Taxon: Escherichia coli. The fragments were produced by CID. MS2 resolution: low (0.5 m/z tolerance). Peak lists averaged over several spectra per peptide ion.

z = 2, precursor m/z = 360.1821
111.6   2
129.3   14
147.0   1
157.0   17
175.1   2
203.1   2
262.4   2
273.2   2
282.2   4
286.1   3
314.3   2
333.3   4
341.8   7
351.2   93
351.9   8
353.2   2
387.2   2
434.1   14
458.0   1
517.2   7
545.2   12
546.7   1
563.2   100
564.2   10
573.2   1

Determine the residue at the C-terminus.
Lysine (K)

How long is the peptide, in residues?
Length: 7 residues.

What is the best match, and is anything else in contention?
GVETADK
Estimated confidence: 98%

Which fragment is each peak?
m/z 157.0: b2
m/z 282.2: y5 2+
m/z 286.1: b3
m/z 333.3: y3
m/z 351.2: prec-H2O 2+
m/z 434.1: y4
m/z 545.2: y5-H2O or a6
m/z 563.2: y5
m/z 564.2: y5 iso1
m/z 573.2: b6

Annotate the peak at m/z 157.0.
The ion b2 accounts for m/z 157.0: the first 2 residues (GV), charge 1+.

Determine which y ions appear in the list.
y3, y4 and y5.

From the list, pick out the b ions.
b2, b3 and b6.

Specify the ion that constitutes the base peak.
At m/z 563.2: y5, corresponding to the last 5 residues (ETADK), charge 1+.